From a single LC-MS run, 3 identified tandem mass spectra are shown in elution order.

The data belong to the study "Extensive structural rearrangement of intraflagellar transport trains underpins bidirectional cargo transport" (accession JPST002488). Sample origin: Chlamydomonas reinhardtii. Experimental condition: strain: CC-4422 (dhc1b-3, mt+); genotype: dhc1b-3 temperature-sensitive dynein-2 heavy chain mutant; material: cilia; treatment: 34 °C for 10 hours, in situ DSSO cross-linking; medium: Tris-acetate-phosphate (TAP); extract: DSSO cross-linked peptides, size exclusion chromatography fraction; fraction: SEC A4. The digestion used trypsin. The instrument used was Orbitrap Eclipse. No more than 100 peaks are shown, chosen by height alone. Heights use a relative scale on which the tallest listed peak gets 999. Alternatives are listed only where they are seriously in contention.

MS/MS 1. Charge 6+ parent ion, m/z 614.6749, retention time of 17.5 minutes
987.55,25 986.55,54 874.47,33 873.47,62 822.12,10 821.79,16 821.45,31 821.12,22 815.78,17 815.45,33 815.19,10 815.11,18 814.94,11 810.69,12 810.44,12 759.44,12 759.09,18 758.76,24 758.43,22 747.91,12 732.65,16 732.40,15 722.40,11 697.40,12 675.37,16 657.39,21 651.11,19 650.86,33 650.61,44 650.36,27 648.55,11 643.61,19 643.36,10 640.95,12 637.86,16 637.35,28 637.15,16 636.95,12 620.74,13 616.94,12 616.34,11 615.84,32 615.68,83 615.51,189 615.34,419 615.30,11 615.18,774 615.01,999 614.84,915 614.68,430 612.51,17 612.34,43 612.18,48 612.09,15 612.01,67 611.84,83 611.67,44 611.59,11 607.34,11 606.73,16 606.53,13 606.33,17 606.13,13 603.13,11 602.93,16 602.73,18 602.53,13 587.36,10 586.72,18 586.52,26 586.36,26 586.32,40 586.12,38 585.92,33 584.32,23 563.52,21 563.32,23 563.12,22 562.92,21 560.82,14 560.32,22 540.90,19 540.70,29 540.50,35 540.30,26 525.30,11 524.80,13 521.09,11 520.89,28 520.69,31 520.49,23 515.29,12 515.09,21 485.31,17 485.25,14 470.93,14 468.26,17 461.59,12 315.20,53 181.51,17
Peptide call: RAEQVLTHLAPGHGGAPLRSPITTHVLDTATGLPAK, high, 99%
From protein: Uncharacterized protein (CHLRE_17g735950v5, A8JC88)
Identified fragments:
| m/z | ion |
|---|---|
| 615.01 | precursor^6 iso2 |
| 614.84 | precursor^6 iso1 |
| 615.18 | precursor^6 iso3 |
| 614.68 | precursor^6 |
| 611.84 | y12++ |
| 873.47 | y9 |
| 986.55 | y10 |
| 315.20 | y3 |
| 611.67 | precursor-H2O^6 |
| 874.47 | y9 iso1 |
| 821.45 | b24+++ iso1 |
| 637.35 | b12++ |
| 586.36 | y6 |
| 987.55 | y10 iso1 |
| 584.32 | b5 |
| 560.32 | b10++ |
| 821.12 | b24+++ |
| 657.39 | y7 |
| 485.31 | y5 |
| 468.26 | b8++ |
| 821.79 | b24+++ iso2 |
| 637.86 | b12++ iso1 |
| 470.93 | b13+++ |
| 560.82 | b10++ iso1 |
| 485.25 | b4 |
| 524.80 | b9++ |
| 697.40 | b6 |
| 525.30 | b9++ iso1 |
| 587.36 | y6 iso1 |
| 822.12 | b24+++ iso3 |

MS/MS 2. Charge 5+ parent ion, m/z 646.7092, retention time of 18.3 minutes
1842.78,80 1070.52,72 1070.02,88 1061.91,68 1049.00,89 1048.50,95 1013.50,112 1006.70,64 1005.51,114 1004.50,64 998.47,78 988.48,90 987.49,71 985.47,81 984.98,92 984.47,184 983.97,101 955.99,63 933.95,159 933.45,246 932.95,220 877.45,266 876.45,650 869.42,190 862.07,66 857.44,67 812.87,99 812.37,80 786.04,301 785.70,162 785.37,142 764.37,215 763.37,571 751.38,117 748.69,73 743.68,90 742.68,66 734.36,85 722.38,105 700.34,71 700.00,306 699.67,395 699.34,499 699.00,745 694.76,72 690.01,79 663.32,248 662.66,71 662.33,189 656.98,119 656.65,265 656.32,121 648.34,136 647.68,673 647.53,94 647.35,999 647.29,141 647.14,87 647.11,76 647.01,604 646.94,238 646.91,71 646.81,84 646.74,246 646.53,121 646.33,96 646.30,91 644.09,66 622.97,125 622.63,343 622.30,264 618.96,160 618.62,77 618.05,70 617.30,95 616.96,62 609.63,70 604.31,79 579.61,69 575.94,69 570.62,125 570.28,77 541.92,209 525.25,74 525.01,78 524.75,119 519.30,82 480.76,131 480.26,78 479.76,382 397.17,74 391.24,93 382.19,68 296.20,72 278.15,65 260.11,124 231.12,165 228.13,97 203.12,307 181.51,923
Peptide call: MVPYKDTGSHVVGHTDEIQMQLDEQLMK, fairly high, 90%
From protein: AAA+ ATPase domain-containing protein (CHLRE_02g107350v5, A0A2K3E2Q0)
Identified fragments:
| m/z | ion |
|---|---|
| 699.00 | b19+++ |
| 876.45 | y7 |
| 763.37 | y6 |
| 699.34 | b19+++ iso1 |
| 699.67 | b19+++ iso2 |
| 203.12 | a2 |
| 700.00 | b19+++ iso3 |
| 786.04 | b21+++ iso2 |
| 877.45 | y7 iso1 |
| 656.65 | b18+++ iso1 |
| 764.37 | y6 iso1 |
| 984.47 | b18++ iso1 |
| 231.12 | b2 |
| 785.70 | b21+++ iso1 |
| 618.96 | b17+++ iso1 |
| 785.37 | b21+++ |
| 648.34 | y5 |
| 656.32 | b18+++ |
| 656.98 | b18+++ iso2 |
| 983.97 | b18++ |
| 391.24 | y3 |
| 984.98 | b18++ iso2 |
| 734.36 | b6 |
| 519.30 | y4 |
| 985.47 | b18++ iso3 |
| 618.62 | b17+++ |
| 987.49 | y8-NH3 |
| 382.19 | y6++ |
| 742.68 | b20+++ |
| 278.15 | y2 |
| 1004.50 | y8 |

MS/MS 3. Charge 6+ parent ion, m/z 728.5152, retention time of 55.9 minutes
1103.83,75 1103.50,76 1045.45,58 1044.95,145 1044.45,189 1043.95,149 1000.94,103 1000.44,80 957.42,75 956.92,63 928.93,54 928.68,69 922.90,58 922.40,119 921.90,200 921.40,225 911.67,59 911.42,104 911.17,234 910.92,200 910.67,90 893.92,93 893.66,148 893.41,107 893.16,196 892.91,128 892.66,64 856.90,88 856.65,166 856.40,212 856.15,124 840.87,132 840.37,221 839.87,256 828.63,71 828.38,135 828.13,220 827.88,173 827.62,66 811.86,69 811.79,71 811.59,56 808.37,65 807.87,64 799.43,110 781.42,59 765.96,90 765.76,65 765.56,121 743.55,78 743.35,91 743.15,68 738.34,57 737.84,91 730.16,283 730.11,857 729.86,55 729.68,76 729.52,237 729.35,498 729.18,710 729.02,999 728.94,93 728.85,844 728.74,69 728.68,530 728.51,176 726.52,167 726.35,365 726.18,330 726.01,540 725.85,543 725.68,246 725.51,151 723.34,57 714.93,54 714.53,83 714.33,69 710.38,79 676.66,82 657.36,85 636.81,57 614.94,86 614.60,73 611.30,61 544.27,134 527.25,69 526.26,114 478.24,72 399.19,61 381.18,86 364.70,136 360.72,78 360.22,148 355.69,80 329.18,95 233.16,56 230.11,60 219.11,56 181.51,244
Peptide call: QSVTQLAAFIEDFHLHSIEISSAYGM(ox)SDWHDDLKTAMR, fairly high, 90%
From protein: Uncharacterized protein (CHLRE_12g555950v5, A0A2K3D5V4)
Identified fragments:
| m/z | ion |
|---|---|
| 729.02 | precursor^6 iso3 |
| 728.85 | precursor^6 iso2 |
| 725.85 | precursor-NH3^6 iso1 |
| 726.01 | precursor-NH3^6 iso2 |
| 728.68 | precursor^6 iso1 |
| 726.18 | precursor-NH3^6 iso3 |
| 839.87 | y14++ |
| 725.68 | precursor-NH3^6 |
| 921.40 | y15++ |
| 840.37 | y14++ iso1 |
| 921.90 | y15++ iso1 |
| 1044.45 | y18++ iso1 |
| 728.51 | precursor^6 |
| 725.51 | precursor-H2O^6 |
| 1043.95 | y18++ |
| 360.22 | y6++ |
| 1044.95 | y18++ iso2 |
| 544.27 | b5 |
| 840.87 | y14++ iso2 |
| 922.40 | y15++ iso2 |
| 526.26 | b5-H2O |
| 799.43 | b8 |
| 1000.94 | y17++ iso1 |
| 329.18 | internal VTQ |
| 737.84 | y12++ |
| 614.94 | y15+++ iso1 |
| 657.36 | b6 |
| 1000.44 | y17++ |
| 710.38 | b7-H2O |
| 360.72 | y6++ iso1 |
| 957.42 | y16++ iso1 |
| 614.60 | y15+++ |
| 478.24 | y4 |
| 527.25 | b5-NH3 |
| 808.37 | y14-CH4SO++ iso1 |
| 807.87 | y14-CH4SO++ |
| 956.92 | y16++ |
| 399.19 | b4-NH3 |
| 781.42 | b8-H2O |
| 922.90 | y15++ iso3 |
| 1045.45 | y18++ iso3 |
| 636.81 | y10++ |
| 738.34 | y12++ iso1 |